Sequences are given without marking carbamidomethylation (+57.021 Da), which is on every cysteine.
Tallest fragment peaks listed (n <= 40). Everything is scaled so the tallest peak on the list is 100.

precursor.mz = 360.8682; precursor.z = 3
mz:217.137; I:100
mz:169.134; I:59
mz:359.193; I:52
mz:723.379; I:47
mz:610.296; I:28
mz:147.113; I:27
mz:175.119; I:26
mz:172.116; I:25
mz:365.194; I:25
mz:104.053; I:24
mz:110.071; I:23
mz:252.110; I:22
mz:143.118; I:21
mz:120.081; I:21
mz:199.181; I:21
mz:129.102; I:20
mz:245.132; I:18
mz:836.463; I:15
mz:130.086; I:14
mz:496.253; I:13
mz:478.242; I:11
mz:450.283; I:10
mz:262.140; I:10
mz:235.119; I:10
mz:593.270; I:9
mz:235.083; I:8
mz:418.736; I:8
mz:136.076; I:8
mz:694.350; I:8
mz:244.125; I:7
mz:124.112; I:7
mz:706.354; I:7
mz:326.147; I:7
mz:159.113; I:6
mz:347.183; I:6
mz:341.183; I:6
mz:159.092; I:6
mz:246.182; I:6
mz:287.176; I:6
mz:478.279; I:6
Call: IMLLNHPDK
Confidence: 95%
Alternative assignments: none in contention
Modifications: none
Formula: C48H81N13O13S
Precursor mass error: +2.8 ppm
Bonds covered: 7 of 8
Stretches of unproven order: I1-M2
Annotation:
ion	m/z
imm(M)	104.05
imm(H)	110.07
y1-H2O	129.10
y1-NH3	130.09
y1	147.11
a2	217.14
internal HP	235.12
b2	245.13
internal NH	252.11
y2	262.14
y3-H2O	341.18
y3	359.19
internal LNH	365.19
y7(2+)	418.74
y4-H2O	478.24
internal LLNH	478.28
y4	496.25
y5-NH3	593.27
y5	610.30
y6-NH3	706.35
y6	723.38
y7	836.46

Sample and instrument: Sampled organism(s): Cricetulus griseus. Recorded for this sample: strain: CHO-K1GS (non-antibody producing); material: cell pellet; medium: CD FortiCHO with 4 mM L-glutamine; treatment: cycloheximide before harvest; dose: 100 µg/ml for 5 min; time: 96 h (exponential phase). Peptides were generated by digestion with trypsin. How were the spectra acquired? On Orbitrap Eclipse, using HCD.